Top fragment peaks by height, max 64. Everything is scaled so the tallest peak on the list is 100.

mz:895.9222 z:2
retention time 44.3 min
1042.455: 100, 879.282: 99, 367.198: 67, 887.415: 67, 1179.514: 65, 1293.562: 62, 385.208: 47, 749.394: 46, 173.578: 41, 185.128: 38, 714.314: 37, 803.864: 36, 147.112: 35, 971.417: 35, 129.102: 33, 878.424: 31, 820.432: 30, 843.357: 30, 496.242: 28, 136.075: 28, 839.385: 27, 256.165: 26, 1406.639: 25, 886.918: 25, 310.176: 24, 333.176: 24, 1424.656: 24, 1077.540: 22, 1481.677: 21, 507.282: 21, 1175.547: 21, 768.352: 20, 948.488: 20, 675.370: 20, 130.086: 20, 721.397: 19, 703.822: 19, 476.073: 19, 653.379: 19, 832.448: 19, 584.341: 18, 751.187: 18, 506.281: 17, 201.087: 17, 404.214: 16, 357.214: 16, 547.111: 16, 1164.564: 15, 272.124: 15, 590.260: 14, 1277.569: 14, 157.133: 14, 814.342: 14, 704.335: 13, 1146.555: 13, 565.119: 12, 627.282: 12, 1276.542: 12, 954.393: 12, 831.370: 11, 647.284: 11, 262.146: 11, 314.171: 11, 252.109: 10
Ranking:
1. LAAELNHAQESMEGYK [almost certain]
Modified residues: none
Molecular formula: C76H119N21O27S
Calculated monoisotopic mass: 1789.8305 Da
Observed mass: 1789.830 Da
What each peak is:
| m/z | ion |
|---|---|
| 129.102 | y1-H2O+ |
| 130.086 | y1-NH3+ |
| 136.075 | imm. Y |
| 147.112 | y1+ |
| 157.133 | a2+ |
| 185.128 | b2+ |
| 201.087 | int AE |
| 252.109 | int NH |
| 256.165 | b3+ |
| 272.124 | int AAE |
| 310.176 | y2+ |
| 314.171 | int AEL |
| 357.214 | a4+ |
| 367.198 | y3+ |
| 385.208 | b4+ |
| 496.242 | y4+ |
| 590.260 | y10++ |
| 627.282 | y5+ |
| 647.284 | y11++ |
| 703.822 | y12++ |
| 714.314 | y6+ |
| 721.397 | a7+ |
| 749.394 | b7+ |
| 768.352 | y13++ |
| 803.864 | y14++ |
| 820.432 | b8+ |
| 839.385 | y15++ |
| 843.357 | y7+ |
| 886.918 | p-H2O++ |
| 887.415 | p-NH3++ |
| 948.488 | b9+ |
| 954.393 | y8-NH3+ |
| 971.417 | y8+ |
| 1042.455 | y9+ |
| 1077.540 | b10+ |
| 1146.555 | b11-H2O+ |
| 1164.564 | b11+ |
| 1179.514 | y10+ |
| 1276.542 | y11-NH3+ |
| 1293.562 | y11+ |
| 1406.639 | y12+ |
| 1424.656 | b13+ |
| 1481.677 | b14+ |

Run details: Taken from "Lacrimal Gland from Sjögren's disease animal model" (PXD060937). Source species: Mus musculus. Sample details: material: lacrimal gland; strain: BALB/c; health: healthy control; time: 38 weeks of age; extract: urea lysate, S-Trap tryptic digest. Proteolysis: trypsin. Instrument and fragmentation method: Orbitrap Fusion ETD, HCD.